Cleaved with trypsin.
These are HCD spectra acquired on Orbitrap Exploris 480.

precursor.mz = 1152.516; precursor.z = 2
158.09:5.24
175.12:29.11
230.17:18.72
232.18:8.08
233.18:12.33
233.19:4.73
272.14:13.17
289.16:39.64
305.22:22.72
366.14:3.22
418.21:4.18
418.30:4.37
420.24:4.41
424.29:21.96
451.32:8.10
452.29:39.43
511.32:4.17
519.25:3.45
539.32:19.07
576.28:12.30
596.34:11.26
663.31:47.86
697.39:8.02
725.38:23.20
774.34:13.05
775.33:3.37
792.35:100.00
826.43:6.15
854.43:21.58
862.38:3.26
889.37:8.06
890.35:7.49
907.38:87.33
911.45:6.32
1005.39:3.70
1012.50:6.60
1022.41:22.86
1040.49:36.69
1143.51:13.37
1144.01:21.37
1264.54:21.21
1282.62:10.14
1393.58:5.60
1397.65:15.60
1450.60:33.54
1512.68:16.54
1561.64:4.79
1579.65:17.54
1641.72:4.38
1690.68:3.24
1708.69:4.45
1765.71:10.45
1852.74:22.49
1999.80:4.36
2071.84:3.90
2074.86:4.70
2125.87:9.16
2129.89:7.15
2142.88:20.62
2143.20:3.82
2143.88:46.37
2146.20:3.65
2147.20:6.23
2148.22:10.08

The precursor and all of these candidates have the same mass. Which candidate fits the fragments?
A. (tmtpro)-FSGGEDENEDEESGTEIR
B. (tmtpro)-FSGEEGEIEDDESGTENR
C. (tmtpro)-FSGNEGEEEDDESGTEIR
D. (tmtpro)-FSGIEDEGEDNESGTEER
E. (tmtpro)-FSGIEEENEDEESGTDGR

B, namely (tmtpro)-FSGEEGEIEDDESGTENR. Matched fragment ions of the b and y series: 8 for A, 27 for B, 8 for C, 8 for D and 8 for E.

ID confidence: secure
Identified fragments:
  158.09 y1-NH3
  175.12 y1
  272.14 y2-NH3
  289.16 y2
  305.22 whole tag
  418.21 y3
  424.29 a1
  452.29 b1
  511.32 a2
  519.25 y4
  539.32 b2
  576.28 y5
  596.34 b3
  663.31 y6
  697.39 a4
  725.38 b4
  774.34 y7-H2O
  775.33 y7-NH3
  792.35 y7
  826.43 a5
  854.43 b5
  889.37 y8-H2O
  890.35 y8-NH3
  907.38 y8
  911.45 b6
  1005.39 y9-NH3
  1012.50 a7
  1022.41 y9
  1040.49 b7
  1143.51 p-H2O 2+
  1144.01 p-NH3 2+
  1264.54 y11
  1282.62 b9
  1393.58 y12
  1397.65 b10
  1450.60 y13
  1512.68 b11
  1561.64 y14-H2O
  1579.65 y14
  1641.72 b12
  1690.68 y15-H2O
  1708.69 y15
  1765.71 y16
  1852.74 y17